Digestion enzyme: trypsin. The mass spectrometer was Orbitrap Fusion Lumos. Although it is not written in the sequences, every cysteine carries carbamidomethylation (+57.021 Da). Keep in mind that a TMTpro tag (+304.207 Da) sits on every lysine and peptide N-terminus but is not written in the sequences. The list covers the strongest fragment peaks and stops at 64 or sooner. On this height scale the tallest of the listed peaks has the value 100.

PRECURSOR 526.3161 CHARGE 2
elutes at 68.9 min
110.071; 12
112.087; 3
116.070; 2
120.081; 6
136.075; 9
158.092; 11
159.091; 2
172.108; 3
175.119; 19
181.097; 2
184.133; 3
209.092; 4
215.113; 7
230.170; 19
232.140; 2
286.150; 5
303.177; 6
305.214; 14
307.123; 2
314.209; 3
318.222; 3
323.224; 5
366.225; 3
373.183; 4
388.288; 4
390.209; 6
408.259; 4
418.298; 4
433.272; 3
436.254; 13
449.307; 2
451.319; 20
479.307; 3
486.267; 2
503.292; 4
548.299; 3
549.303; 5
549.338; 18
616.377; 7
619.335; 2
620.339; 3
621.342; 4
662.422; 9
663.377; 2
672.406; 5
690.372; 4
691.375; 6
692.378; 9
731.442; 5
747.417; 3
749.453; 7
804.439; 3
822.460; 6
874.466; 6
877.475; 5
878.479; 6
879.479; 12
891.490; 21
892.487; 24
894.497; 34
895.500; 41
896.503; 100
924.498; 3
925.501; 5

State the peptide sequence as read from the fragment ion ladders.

The neutral mass is 1050.618 Da for the 2+ precursor at m/z 526.3161.

For the y series, read from the C-terminus and start from water plus a proton (19.018):
y1 175.119: +156.101 = R
y2 232.140: +57.021 = G
y3 303.177: +71.037 = A
y4 390.209: +87.032 = S
y5 503.292: +113.083 = L/I
y6 616.377: +113.085 = L/I
Delta (MH+ - last y): 435.25 = M with the terminal +304.21

b series read N-terminus first; origin at a proton (1.007):
b1 436.254: +435.247 = M with the terminal +304.21
b2 549.338: +113.084 = L/I
b3 662.422: +113.084 = L/I
b4 749.453: +87.031 = S
The last b ion falls 284.16 short of MH+ minus water, which corresponds to tentatively Q + R, order unknown

The peptide MLLSAGR is the match, with a theoretical mass of 1050.618 Da. Note that the steps do not separate L from I.

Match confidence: 0.99
Assigned peaks: y1 at 175.119 | y2 at 232.140 | y3 at 303.177 | y4 at 390.209 | y5 at 503.292 | y6 at 616.377 | b1 at 436.254 | b2 at 549.338 | b3 at 662.422 | b4 at 749.453 | y1-NH3 at 158.092 | y2-NH3 at 215.113 | y3-NH3 at 286.150 | y4-NH3 at 373.183 | y5-NH3 at 486.267 | b4-H2O at 731.442 | a1 at 408.259 | internal-LLS at 314.209 | imm(R-NH3) at 112.087 | tag ion at 305.214